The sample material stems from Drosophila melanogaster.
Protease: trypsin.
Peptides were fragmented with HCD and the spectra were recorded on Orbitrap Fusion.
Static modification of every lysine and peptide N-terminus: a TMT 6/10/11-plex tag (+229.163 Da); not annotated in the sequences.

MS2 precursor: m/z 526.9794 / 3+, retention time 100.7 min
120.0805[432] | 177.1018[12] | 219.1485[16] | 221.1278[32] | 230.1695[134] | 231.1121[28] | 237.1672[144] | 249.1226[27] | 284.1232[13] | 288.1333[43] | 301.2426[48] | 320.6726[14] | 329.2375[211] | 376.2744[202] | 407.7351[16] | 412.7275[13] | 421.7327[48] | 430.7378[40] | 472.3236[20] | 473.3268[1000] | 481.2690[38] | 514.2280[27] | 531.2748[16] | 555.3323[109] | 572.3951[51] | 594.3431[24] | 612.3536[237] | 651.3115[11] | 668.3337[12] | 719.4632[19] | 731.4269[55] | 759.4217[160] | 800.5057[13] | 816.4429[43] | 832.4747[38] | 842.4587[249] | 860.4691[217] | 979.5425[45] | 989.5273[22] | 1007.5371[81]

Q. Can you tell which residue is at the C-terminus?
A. The residue is lysine (K).

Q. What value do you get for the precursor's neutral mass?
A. Evaluating 3 × (m/z − 1.00728) gives 1577.916 Da.

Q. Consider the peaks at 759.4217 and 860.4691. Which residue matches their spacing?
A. The gap comes to 101.0474. The residue that fits is threonine (T), residue mass 101.0477.

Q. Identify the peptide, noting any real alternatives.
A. VPEGFTFVPK, probability 99%

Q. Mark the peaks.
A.
376.2744 → y_1 +K
473.3268 → y_2 +P
237.1672 → y_2++
572.3951 → y_3 +V
719.4632 → y_4 +F
329.2375 → b_1 +V
555.3323 → b_3 +PE
612.3536 → b_4 +G
759.4217 → b_5 +F
860.4691 → b_6 +T
1007.5371 → b_7 +F
594.3431 → b_4-H2O
842.4587 → b_6-H2O
989.5273 → b_7-H2O
301.2426 → a_1
731.4269 → a_5
832.4747 → a_6
979.5425 → a_7
221.1278 → FT-CO internal
231.1121 → FT-H2O internal
249.1226 → FT internal
284.1232 → PEG internal
120.0805 → F immonium
230.1695 → intact tag